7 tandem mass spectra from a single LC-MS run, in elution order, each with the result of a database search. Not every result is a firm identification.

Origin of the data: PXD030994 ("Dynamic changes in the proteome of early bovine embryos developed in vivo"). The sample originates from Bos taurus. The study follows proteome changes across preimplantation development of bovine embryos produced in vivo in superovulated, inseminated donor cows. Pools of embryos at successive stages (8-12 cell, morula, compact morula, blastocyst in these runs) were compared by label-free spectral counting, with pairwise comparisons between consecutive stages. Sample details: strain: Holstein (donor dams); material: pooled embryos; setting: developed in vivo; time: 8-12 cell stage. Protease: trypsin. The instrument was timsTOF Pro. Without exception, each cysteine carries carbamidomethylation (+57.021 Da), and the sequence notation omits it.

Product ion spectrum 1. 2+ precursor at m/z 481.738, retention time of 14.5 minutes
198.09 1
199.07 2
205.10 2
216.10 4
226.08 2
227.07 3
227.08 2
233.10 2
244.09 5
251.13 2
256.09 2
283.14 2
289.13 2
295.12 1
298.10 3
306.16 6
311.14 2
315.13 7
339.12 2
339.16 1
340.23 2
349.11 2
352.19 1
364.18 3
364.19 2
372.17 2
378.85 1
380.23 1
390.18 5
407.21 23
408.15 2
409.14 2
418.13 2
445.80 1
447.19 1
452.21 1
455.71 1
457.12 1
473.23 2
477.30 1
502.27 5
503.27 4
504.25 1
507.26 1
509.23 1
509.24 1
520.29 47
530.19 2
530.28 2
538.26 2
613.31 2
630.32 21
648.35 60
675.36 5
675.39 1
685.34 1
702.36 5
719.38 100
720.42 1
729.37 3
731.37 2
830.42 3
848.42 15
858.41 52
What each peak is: a2 216.10, b2-H2O 226.08, b2-NH3 227.07, b2 244.09, y2-NH3 289.13, b3-NH3 298.10, y2 306.16, b3 315.13, y3-NH3 390.18, y3 407.21, y4-H2O 502.27, y4-NH3 503.27, y4 520.29, b5-H2O 538.26, y5 648.35, y6-NH3 702.36, y6 719.38, y7-H2O 830.42, y7 848.42
Possible identities:
1. NEAQLTMR	almost certain, 99%
Chemical formula: C38H67N13O14S | Matched intensity: 67% | Bond coverage: 6 of 7 | Residues the ladder does not order: M7-R8

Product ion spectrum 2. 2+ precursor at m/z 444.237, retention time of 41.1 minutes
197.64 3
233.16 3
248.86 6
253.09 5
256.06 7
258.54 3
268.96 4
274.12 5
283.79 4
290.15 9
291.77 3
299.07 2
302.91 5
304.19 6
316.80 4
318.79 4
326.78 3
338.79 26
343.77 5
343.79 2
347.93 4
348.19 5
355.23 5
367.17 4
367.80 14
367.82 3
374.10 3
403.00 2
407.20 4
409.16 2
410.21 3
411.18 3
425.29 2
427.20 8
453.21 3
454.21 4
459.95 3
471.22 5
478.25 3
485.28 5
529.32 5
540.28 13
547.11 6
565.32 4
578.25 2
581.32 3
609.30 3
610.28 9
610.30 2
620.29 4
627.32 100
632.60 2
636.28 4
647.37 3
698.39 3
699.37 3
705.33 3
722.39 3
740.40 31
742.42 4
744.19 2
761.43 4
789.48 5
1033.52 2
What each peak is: a2 233.16, y2 290.15, b3 348.19, y3 427.20, y4 540.28, y5-H2O 609.30, y5-NH3 610.30, y5 627.32, y6-H2O 722.39, y6 740.40
Possible identities:
1. FISIHDR	almost certain, 99%
Chemical formula: C40H62N12O11 | Matched intensity: 43% | Bond coverage: 5 of 6 | Protein match: Malic enzyme (ME1, B8Y898) | Residues the ladder does not order: D6-R7

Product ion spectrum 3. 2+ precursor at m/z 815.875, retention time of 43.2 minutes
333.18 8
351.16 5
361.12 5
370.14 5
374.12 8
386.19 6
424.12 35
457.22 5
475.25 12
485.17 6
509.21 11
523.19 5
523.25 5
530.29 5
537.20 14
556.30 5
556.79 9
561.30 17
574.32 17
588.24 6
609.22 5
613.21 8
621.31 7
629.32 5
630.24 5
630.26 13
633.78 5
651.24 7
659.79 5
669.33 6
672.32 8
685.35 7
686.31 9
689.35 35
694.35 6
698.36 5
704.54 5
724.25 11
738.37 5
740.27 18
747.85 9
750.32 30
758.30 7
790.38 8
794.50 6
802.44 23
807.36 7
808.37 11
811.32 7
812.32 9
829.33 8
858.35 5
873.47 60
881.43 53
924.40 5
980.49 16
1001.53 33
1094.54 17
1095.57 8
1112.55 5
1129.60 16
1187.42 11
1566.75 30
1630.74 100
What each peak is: b3 424.12, y4 475.25, b4 537.20, y5-H2O 556.30, y5 574.32, b5 651.24, b6 750.32, prec-NH3²⁺ 807.36, y8 881.43, y9 980.49, y10 1094.54
Possible identities:
1. MEM(diox)INVSGYVAQEK	less likely, 20%
2. M(diox)EMINVSGYVAQEK	less likely, 15%

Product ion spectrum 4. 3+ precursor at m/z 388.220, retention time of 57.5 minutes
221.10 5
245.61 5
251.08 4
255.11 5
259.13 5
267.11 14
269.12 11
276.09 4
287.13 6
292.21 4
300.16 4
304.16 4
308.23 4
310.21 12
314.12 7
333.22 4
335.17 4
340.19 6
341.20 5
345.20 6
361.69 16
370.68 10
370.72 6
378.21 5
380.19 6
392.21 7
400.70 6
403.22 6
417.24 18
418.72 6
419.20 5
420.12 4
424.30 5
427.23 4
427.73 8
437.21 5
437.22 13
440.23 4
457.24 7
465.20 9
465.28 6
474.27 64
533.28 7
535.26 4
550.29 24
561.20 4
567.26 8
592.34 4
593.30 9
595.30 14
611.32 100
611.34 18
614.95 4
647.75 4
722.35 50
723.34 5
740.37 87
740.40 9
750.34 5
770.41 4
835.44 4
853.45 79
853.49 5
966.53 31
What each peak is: internal EH 267.11, y2-NH3 287.13, b3-H2O 292.21, internal GLE 300.16, y2 304.16, b3 310.21, b6²⁺ 345.20, y6-H2O²⁺ 361.69, y6²⁺ 370.68, internal LEH 380.19, y3 417.24, y7-NH3²⁺ 418.72, y7²⁺ 427.23, y4-NH3 457.24, y4 474.27, y5-H2O 593.30, y5 611.32, y6-H2O 722.35, y6-NH3 723.34, y6 740.37, y7-H2O 835.44, y7 853.45, y8 966.53
Possible identities:
1. PVLLEHGLER	almost certain, 99%
Chemical formula: C52H87N15O15 | Matched intensity: 67% | Bond coverage: 7 of 9 | Protein match: DNA ligase (LIG1, A0A3S5ZPU0) | Residues the ladder does not order: P1-V2, E9-R10

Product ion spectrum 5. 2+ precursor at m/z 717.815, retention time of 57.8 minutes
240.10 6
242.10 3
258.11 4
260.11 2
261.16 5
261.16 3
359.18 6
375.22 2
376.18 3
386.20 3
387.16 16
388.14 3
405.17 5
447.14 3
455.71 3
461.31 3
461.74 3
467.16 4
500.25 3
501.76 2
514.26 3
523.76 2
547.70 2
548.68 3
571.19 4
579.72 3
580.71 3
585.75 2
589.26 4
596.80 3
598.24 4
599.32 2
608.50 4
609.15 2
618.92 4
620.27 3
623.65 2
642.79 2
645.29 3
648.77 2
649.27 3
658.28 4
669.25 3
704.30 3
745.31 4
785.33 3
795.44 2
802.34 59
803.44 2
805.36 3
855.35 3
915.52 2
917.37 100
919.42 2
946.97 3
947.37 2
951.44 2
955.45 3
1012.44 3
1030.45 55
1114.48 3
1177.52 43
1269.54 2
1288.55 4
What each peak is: b2-H2O 240.10, b2 258.11, internal FL 261.16, b3-H2O 387.16, b3-NH3 388.14, b3 405.17, b4-H2O 500.25, y10²⁺ 589.26, y6 745.31, y7-NH3 785.33, y7 802.34, y8 917.37, y9-H2O 1012.44, y9 1030.45, y10 1177.52, y11-NH3 1288.55
Possible identities:
1. EQFLDGD(-h2o)GWTER	less likely, 15%
2. EQFLDGDGWT(-h2o)ER	less likely, 15%
3. EQFLDGDGWTE(-h2o)R	less likely, 5%

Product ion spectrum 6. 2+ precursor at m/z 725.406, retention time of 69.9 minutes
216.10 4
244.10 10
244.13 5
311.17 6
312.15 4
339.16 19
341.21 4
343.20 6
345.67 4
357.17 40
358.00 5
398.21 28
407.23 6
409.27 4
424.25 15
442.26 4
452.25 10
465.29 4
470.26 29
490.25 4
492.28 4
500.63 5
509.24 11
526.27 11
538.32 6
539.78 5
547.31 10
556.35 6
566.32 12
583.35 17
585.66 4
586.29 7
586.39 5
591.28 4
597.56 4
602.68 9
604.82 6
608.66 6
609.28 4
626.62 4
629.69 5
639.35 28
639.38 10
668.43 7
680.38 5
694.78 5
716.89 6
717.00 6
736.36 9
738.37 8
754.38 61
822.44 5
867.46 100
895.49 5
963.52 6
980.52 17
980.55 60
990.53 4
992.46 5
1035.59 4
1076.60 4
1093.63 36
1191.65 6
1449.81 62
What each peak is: a2 216.10, b2 244.10, y2-NH3 244.13, b3-H2O 339.16, b3 357.17, y3 398.21, b4-H2O 452.25, b4 470.26, y4-NH3 509.24, y4 526.27, y9-H2O²⁺ 538.32, y9²⁺ 547.31, b5-NH3 566.32, b5 583.35, y5 639.35, prec-NH3²⁺ 716.89, y6-H2O 736.36, y6 754.38, y7 867.46, y8-NH3 963.52, y8 980.55, b9-NH3 1035.59, y9-NH3 1076.60, y9 1093.63, prec 1449.81
Possible identities:
1. ENLLLLDLQHNK	almost certain, 99%
Chemical formula: C64H108N18O20 | Matched intensity: 72% | Bond coverage: 8 of 11 | Protein match: Prolargin (PRELP, Q9GKN8) | Residues the ladder does not order: E1-N2, H10-K12

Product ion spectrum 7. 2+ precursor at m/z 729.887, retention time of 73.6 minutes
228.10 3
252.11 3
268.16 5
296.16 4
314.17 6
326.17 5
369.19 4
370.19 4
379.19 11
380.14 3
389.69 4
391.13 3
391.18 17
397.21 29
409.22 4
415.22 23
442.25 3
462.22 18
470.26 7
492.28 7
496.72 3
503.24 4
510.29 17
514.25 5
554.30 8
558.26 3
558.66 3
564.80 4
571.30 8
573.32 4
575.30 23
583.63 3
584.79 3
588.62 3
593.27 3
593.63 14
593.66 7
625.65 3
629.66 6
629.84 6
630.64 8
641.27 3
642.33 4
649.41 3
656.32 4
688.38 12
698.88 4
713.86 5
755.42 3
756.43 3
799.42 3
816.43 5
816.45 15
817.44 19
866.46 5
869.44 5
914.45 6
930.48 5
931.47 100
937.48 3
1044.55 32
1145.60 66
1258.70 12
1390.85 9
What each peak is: b3-H2O 296.16, b3 314.17, y3 391.18, b4-H2O 397.21, b4 415.22, y4 462.22, internal IN(deam)QL 470.26, b5-H2O 510.29, y10-NH3²⁺ 564.80, y5 575.30, y11²⁺ 629.84, y6 688.38, y7-NH3 799.42, y7 816.45, b8-H2O 866.46, y8-NH3 914.45, y8 931.47, y9 1044.55, y10 1145.60, y11 1258.70
Possible identities:
1. EAITIN(deam)QLLADEK	highly likely, 95%
2. EAITINQ(deam)LLADEK	less likely, 5%
Chemical formula: C63H107N15O24 | Matched intensity: 64% | Bond coverage: 9 of 12 | Protein match: Protein-arginine deiminase (PADI6, A0AAA9TGP5) | Residues the ladder does not order: E1-A2, D11-K13